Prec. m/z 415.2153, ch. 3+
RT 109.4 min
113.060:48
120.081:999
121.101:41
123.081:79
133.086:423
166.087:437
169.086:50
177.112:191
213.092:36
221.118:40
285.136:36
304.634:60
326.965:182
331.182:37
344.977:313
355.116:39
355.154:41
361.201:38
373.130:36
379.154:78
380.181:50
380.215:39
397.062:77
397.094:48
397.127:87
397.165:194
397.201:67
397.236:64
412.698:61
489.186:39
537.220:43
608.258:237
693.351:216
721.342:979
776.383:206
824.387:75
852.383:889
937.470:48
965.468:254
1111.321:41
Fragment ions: 166.09 y1 +F; 285.14 b2 +FH; 537.22 b4 +DH; 608.26 b5 +A; 304.63 b5^2; 721.34 b6 +L; 852.38 b7 +M; 965.47 b8 +I; 693.35 a6; 824.39 a7; 937.47 a8; 120.08 immonium F
Matches: {"FHDHALMIIF": "confident, 99%"}
Mods: none
Monoisotopic mass: 1242.6219 Da
Explained intensity: 62%
Bond coverage: 7 of 9
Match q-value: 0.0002
Order not shown by the fragments: F1-H2, D3-H4

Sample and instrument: The sample was prepared from Homo sapiens. A protease was not used on the sample before the peptides were measured. Measurements were performed with Orbitrap Ascend as the instrument.